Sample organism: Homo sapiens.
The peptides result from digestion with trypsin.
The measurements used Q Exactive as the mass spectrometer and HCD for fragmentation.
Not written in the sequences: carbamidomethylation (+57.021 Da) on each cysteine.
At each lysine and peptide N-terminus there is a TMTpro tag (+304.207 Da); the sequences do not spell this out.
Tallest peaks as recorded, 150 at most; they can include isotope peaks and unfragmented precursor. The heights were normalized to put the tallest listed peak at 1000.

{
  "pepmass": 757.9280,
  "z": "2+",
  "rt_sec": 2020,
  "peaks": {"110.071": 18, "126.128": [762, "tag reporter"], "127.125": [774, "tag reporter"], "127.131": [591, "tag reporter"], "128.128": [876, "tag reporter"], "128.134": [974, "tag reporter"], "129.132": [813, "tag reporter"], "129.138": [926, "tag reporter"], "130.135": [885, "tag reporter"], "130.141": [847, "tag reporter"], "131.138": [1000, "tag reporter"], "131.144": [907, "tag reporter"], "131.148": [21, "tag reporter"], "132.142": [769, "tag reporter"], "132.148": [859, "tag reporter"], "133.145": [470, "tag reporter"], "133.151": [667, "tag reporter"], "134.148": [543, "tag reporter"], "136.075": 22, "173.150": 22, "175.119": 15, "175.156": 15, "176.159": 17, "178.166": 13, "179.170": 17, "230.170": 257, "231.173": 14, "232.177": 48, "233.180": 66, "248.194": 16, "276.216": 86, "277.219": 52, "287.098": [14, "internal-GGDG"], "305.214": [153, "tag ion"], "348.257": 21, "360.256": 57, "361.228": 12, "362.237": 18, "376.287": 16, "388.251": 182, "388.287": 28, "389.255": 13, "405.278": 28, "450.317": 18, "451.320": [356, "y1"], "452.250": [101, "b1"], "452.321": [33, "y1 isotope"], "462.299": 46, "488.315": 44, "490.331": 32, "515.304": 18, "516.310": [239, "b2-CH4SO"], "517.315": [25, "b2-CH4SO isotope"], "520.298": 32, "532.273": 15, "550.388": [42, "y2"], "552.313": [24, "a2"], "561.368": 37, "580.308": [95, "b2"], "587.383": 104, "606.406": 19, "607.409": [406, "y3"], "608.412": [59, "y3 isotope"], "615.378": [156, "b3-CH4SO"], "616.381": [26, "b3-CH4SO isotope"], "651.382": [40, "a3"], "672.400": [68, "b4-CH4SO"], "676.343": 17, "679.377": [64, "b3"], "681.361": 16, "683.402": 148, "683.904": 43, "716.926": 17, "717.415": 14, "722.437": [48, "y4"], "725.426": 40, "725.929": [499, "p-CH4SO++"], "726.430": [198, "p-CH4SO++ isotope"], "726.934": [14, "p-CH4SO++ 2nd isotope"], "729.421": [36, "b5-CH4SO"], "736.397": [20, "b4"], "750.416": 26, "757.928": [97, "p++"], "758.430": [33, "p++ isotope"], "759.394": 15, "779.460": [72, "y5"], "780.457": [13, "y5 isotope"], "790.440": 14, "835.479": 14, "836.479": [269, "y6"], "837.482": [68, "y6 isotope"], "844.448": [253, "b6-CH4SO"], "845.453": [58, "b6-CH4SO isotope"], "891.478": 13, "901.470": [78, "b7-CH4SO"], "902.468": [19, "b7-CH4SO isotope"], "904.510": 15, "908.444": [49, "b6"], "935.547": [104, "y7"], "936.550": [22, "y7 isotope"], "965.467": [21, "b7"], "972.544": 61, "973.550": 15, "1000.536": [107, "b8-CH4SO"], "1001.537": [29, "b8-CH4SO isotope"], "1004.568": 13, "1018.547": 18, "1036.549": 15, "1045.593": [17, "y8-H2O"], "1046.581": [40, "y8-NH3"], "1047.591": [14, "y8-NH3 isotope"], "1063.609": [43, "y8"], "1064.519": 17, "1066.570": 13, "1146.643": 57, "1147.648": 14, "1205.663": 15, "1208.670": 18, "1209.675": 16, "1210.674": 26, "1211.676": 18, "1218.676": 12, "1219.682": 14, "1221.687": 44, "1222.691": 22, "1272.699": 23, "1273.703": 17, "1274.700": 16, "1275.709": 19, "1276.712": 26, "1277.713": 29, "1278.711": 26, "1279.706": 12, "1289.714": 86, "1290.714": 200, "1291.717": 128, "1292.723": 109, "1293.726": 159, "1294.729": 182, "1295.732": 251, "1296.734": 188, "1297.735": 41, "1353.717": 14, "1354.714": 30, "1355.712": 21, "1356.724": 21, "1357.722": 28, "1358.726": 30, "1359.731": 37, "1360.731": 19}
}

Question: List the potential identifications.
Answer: M[Oxidation]QVGGDGVK, 99%

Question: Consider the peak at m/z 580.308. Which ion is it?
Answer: m/z 580.308 is b2: the first 2 residues (MQ), charge 1+.

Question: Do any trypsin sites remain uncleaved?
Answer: Missed cleavages: none.

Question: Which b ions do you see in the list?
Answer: b1, b2, b3, b4, b6 and b7.

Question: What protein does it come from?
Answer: Neuroblast differentiation-associated protein AHNAK (AHNAK, Q09666), residues 5338 to 5346.